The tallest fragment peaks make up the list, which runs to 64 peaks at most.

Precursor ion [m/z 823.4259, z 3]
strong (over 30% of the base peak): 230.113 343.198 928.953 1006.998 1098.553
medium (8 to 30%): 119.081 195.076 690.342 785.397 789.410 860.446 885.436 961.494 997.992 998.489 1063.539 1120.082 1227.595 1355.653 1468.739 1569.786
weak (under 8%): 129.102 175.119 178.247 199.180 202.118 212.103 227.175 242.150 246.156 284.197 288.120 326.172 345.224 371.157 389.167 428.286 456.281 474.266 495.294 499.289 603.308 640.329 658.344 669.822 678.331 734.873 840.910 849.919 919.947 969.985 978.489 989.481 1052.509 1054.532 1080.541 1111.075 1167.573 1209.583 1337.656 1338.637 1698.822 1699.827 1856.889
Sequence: TQLLGVSAETLQEHTAVSEEVAR (secure, 99%)
Elemental formula: C104H174N30O39
Theoretical neutral mass: 2467.2554 Da
Explained intensity: 90%
Backbone bonds with an ion: 21 of 22
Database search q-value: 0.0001
Neutral mass: 2467.256 Da
Order not shown by the fragments: T1-Q2
Annotated peaks: 175.119 y1 | 246.156 y2 | 345.224 y3 | 474.266 y4 | 603.308 y5 | 690.342 y6 | 789.410 y7 | 860.446 y8 | 961.494 y9 | 1098.553 y10 | 1227.595 y11 | 1355.653 y12 | 678.331 y12 2+ | 1468.739 y13 | 734.873 y13 2+ | 1569.786 y14 | 785.397 y14 2+ | 1698.822 y15 | 849.919 y15 2+ | 885.436 y16 2+ | 1856.889 y17 | 928.953 y17 2+ | 978.489 y18 2+ | 1006.998 y19 2+ | 1063.539 y20 2+ | 1120.082 y21 2+ | 230.113 b2 | 343.198 b3 | 456.281 b4 | 1080.541 y10-H2O | 1209.583 y11-H2O | 1337.656 y12-H2O | 1338.637 y12-NH3 | 669.822 y12-NH3 2+ | 840.910 y15-H2O 2+ | 919.947 y17-H2O 2+ | 998.489 y19-NH3 2+ | 1054.532 y20-H2O 2+ | 1111.075 y21-H2O 2+ | 212.103 b2-H2O | 326.172 b3-NH3 | 495.294 b5-H2O | 202.118 a2 | 428.286 a4 | 199.180 int LL-CO | 227.175 int LL | 242.150 int QL | 284.197 int LLG | 288.120 int SAE | 389.167 int SAET | 1699.827 y15 iso1

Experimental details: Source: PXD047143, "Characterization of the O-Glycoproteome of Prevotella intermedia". The sample originates from Prevotella intermedia ATCC 25611 = DSM 20706. Sample conditions: strain: ATCC 25611. Proteolysis: trypsin. Analysis was carried out on Orbitrap Fusion Lumos.